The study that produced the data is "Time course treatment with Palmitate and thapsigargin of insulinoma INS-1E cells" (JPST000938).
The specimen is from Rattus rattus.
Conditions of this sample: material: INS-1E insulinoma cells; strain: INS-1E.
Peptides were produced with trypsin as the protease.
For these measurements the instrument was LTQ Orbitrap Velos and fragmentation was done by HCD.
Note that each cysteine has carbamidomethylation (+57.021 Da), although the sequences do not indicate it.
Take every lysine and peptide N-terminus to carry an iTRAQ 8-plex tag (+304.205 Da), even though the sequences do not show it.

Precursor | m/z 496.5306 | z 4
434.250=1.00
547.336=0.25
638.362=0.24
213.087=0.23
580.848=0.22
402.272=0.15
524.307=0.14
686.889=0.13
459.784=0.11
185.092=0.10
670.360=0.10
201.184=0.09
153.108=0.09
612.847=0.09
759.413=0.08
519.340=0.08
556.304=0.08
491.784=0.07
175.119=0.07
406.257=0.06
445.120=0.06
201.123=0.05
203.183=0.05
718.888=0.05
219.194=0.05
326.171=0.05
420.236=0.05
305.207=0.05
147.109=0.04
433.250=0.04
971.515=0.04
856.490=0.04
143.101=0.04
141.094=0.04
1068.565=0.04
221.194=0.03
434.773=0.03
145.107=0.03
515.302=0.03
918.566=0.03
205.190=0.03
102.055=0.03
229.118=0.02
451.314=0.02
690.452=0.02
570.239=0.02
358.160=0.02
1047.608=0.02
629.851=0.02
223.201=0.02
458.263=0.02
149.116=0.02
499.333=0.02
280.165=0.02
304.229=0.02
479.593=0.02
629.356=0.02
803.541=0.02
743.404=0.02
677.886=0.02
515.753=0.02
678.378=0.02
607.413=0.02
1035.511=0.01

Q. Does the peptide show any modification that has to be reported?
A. Yes. On the peptide: oxidation on M9.

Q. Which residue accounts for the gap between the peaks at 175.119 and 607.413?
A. The observed gap, 432.294, agrees with the residue mass of lysine (K) with an iTRAQ 8-plex tag, 432.300.

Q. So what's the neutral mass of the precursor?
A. Neutral mass: 1982.093 Da; formula: (m/z − 1.00728) × 4.

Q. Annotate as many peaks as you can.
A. 175.119 (y1); 607.413 (y2); 491.784 (y5^2); 556.304 (y6^2); 612.847 (y7^2); 670.360 (y8^2); 718.888 (y9^2); 479.593 (y9^3); 434.250 (b1); 547.336 (b2); 759.413 (b4); 690.452 (y3-64); 803.541 (y4-64); 918.566 (y5-64); 459.784 (y5-64^2); 1047.608 (y6-64); 524.307 (y6-64^2); 580.848 (y7-64^2); 638.362 (y8-64^2); 686.889 (y9-64^2); 406.257 (a1); 519.340 (a2); 185.092 (int PD-28); 201.123 (int DL-28); 213.087 (int PD); 229.118 (int DL); 326.171 (int LPD); 358.160 (int DLE); 570.239 (int PDLED); 102.055 (immonium E); 305.207 (tag ion)

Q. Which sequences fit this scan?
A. ELPDLEDLM[+15.9949]KR
Probability correct: 99%
Other candidates: nothing close